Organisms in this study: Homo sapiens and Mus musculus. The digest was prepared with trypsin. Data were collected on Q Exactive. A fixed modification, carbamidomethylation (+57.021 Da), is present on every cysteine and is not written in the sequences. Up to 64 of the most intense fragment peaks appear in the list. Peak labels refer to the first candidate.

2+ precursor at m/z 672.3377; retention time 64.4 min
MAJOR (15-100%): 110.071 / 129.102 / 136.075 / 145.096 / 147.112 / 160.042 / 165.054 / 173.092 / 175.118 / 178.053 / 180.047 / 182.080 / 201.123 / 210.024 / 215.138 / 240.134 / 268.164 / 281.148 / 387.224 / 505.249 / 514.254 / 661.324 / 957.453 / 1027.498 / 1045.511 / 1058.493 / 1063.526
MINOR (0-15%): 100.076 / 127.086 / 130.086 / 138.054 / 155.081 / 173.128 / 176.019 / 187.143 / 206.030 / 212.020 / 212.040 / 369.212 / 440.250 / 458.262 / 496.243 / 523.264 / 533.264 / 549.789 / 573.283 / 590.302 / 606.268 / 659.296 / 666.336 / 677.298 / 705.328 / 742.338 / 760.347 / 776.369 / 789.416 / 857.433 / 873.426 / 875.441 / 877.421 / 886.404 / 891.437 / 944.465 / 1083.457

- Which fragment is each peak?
  - 182.080: y1
- 268.164: b3-H2O
- 1045.511: b11-H2O
- 136.075: Imm-Y
- 173.092: b2
- 281.148: y2
- 1058.493: y10
- 145.096: a2
- 1063.526: b11
- 387.224: b4
- 957.453: y9
- 573.283: b6
- 944.465: b10-H2O
- 875.441: b9
- 155.081: b2-H2O
- 440.250: b5-H2O
- 886.404: y8
- 523.264: b11-H2O(2+)
- 458.262: b5
- 857.433: b9-H2O
- 369.212: b4-H2O

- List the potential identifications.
  ATLTADKSSSTVY
Posterior probability: 99%

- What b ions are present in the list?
  b2, b4, b5, b6, b9 and b11.

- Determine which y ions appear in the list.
  y1, y2, y8, y9 and y10.

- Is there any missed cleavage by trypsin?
  No cut occurred after K7, so the count is 1.

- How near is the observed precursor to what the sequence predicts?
  Calc. m/z 672.3381, error -0.6 ppm.